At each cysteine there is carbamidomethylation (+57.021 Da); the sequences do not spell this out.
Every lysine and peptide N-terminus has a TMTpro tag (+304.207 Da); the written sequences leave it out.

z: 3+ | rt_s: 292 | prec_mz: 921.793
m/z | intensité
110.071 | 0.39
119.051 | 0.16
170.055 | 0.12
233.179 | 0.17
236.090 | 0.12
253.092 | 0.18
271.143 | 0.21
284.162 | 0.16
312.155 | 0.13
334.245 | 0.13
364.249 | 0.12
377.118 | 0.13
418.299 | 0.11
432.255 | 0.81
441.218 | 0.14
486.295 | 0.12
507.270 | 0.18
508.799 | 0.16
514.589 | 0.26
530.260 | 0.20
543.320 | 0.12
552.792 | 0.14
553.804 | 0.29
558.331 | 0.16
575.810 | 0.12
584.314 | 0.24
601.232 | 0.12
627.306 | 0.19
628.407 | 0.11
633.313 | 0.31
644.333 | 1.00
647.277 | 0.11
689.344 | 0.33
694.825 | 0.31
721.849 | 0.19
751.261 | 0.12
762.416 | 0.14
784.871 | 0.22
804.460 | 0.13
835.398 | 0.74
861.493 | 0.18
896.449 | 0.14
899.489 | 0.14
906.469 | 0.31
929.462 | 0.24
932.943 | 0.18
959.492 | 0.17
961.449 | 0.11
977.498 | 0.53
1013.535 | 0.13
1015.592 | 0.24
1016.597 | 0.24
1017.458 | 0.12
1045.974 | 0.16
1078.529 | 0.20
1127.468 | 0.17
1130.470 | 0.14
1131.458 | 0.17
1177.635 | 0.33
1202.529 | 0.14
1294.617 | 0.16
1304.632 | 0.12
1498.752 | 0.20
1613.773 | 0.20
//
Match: THIQDNHDGTYTVAYVPDVTGR 90%
Elemental formula: C114[13C]7H184N32[15N]2O40
Explained intensity: 54%
Bonds covered: 10 of 21
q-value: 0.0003
From protein: Filamin-A (FLNA, P21333)
Protein positions: 1594-1615
Order taken from the database: T1-H2, I3-D5, G9-Y11, T12-V13, Y15-V16, P17-D18, V19-R22
Annotated peaks: 110.071 -> Imm-H, 253.092 -> int(HD), 312.155 -> int(VPD), 432.255 -> y4, 507.270 -> b6++, 530.260 -> y5-NH3, 543.320 -> b2, 575.810 -> b7++, 627.306 -> y6-NH3, 628.407 -> a3, 633.313 -> b8++, 644.333 -> y6, 784.871 -> b11-H2O++, 835.398 -> b12-H2O++, 899.489 -> b5, 906.469 -> y8, 929.462 -> b14++, 932.943 -> y17++, 959.492 -> y9-H2O, 977.498 -> y9, 1013.535 -> b6, 1045.974 -> y19-NH3++, 1177.635 -> y11, 1304.632 -> b9-H2O, 1498.752 -> y14, 1613.773 -> y15

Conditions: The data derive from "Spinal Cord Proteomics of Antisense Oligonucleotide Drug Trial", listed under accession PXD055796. Sample: Homo sapiens. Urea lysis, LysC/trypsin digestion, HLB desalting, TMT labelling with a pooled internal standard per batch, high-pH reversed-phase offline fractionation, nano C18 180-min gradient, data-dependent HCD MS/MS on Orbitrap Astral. Conditions of this sample: run type: fraction series; material: spinal cord tissue; extract: high-pH reversed-phase peptide fraction; fraction: 62. Protease used: trypsin. Instrument = Orbitrap Astral; fragmentation = HCD.